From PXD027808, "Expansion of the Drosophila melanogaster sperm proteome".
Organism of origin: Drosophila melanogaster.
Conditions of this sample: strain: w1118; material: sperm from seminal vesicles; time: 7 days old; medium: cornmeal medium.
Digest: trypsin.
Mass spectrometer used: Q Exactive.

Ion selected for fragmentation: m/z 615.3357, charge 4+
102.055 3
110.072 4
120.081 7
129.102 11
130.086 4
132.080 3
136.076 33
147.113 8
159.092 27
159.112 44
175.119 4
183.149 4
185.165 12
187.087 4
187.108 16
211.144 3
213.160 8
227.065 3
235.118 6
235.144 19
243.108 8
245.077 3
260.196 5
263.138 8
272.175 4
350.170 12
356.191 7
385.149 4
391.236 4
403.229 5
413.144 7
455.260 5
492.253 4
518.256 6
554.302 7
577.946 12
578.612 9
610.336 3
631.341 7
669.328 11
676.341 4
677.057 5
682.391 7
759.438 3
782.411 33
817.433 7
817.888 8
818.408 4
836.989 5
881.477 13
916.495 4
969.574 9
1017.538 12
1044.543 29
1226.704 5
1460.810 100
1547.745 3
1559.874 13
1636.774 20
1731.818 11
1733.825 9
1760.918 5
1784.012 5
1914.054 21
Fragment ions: {"y1": 175.119, "y3": 403.229, "y4": 518.256, "y5": 631.341, "y6": 759.438, "y8": 969.574, "y10": 1226.704, "y11++": 682.391, "y11+++": 455.260, "y12": 1460.810, "y13": 1559.874, "y14++": 836.989, "b2": 245.077, "y15-NH3": 1784.012, "b2-H2O": 227.065, "b3-H2O": 413.144, "a1": 102.055, "internal LNQ": 356.191, "internal PHKE": 492.253, "immonium H": 110.072, "immonium W": 159.092}
Assignment: EDWLNQLVPHKEPIKLDVER (prob. 90%)
PTMs: none
Formula: C111H176N30O33
Calculated mass: 2457.3016 Da
Precursor error: +4.9 ppm
Intensity explained: 34%
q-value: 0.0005
Order not shown by the fragments: E1-D2, W3-Q6, K11-E12, P13-I14, V18-E19
Probable second peptide in the scan: SVYVIDYMLK [z=2] - y1 147.113, b2 187.108, y2 260.196, b3 350.170, y3 391.236, y4 554.302, y5 669.328, y6 782.411, y7 881.477, y8 1044.543